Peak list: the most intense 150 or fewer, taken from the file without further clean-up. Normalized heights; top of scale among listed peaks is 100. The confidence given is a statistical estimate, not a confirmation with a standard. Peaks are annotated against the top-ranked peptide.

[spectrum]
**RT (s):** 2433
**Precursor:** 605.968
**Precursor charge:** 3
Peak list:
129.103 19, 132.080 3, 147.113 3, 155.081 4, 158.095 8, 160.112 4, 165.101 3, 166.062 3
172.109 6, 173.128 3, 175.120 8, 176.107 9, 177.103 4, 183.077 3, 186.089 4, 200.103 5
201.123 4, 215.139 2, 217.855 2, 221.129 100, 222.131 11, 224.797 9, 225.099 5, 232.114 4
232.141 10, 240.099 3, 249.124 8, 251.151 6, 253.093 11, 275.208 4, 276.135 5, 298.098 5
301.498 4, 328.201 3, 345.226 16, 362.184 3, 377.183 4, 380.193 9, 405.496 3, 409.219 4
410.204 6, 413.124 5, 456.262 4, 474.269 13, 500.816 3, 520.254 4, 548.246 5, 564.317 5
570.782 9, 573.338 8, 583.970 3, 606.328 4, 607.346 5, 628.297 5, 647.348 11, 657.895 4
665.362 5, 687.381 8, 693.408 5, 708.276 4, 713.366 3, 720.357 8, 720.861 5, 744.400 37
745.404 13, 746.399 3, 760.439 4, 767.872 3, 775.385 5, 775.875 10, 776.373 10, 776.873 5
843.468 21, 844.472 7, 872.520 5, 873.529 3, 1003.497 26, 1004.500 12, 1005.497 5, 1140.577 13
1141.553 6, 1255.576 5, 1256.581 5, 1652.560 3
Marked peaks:
  158.095 y1-NH3
  172.109 int(QA-CO)
  175.120 y1
  200.103 int(QA)
  221.129 a2
  222.131 a2 isotope
  225.099 int(DH-CO)
  232.141 y2
  249.124 b2
  253.093 int(DH)
  276.135 int(FQ)
  298.098 int(HC(+57.02))
  328.201 y3-NH3
  345.226 y3
  377.183 b3
  413.124 int(DHC(+57.02))
  456.262 y4-H2O
  474.269 y4
  570.782 y10²⁺
  573.338 y5
  628.297 y11²⁺
  687.381 y6
  720.357 y13²⁺
  720.861 y13²⁺ isotope
  744.400 y7
  745.404 y7 isotope
  775.385 y14-H2O²⁺
  775.875 y14-NH3²⁺
  776.373 y14-NH3²⁺ isotope
  776.873 y14-NH3²⁺ 2nd isotope
  843.468 y8
  844.472 y8 isotope
  1003.497 y9
  1004.500 y9 isotope
  1005.497 y9 2nd isotope
  1255.576 y11
  1256.581 y11 isotope
Call: TFQAIDHC(+57.02)VGNVELGR
ID confidence: 0.99
PTMs: carbamidomethylation on C8; Chemical formula: C77H122N24O25S; Theoretical neutral mass: 1814.8734 Da; Cleavages seen: 13 of 15; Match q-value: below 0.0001; Species: Streptomyces peucetius; Order not fixed by the main ion series: T1-F2, A4-I5

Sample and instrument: Species of origin: Streptomyces peucetius subsp. caesius. Proteins were proteolysed with trypsin. Measured on Q Exactive HF (HCD).